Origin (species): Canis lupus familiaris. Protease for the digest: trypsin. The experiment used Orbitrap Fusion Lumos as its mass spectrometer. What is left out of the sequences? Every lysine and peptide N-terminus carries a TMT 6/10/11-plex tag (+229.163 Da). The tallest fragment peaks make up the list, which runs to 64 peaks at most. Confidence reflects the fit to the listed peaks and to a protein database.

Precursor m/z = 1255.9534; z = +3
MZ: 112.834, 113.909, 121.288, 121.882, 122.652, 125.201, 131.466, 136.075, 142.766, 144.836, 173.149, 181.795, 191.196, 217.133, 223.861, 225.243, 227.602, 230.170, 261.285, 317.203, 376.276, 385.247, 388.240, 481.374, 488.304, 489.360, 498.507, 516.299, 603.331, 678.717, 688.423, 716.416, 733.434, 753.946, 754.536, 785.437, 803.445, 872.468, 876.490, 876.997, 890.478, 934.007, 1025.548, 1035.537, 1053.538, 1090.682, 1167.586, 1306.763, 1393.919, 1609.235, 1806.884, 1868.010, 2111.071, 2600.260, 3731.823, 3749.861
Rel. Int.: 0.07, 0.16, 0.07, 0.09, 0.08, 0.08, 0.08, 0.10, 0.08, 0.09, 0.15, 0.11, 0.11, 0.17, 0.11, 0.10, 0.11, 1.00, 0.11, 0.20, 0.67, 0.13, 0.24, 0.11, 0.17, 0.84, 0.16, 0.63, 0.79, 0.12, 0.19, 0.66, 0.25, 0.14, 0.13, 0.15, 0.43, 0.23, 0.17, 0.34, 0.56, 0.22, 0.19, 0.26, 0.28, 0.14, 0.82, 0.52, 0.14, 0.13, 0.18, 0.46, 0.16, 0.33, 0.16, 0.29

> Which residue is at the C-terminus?
The residue is lysine (K).

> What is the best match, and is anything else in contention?
SAQSLSSYNPFEDEDDTGSTVSEKEDIK
How sure: high

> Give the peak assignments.
136.075 -> Imm-Y, 230.170 -> cleaved tag, 317.203 -> b1, 376.276 -> y1, 388.240 -> b2, 488.304 -> a3, 489.360 -> y2, 516.299 -> b3, 603.331 -> b4, 688.423 -> a5, 716.416 -> b5, 733.434 -> y4, 753.946 -> y9²⁺, 785.437 -> b6-H2O, 803.445 -> b6, 872.468 -> b7-H2O, 876.490 -> y12²⁺, 876.997 -> y12²⁺ M+1, 890.478 -> b7, 934.007 -> y13²⁺, 1025.548 -> a8, 1035.537 -> b8-H2O, 1053.538 -> b8, 1090.682 -> y5, 1167.586 -> b9, 1306.763 -> y7, 2111.071 -> y15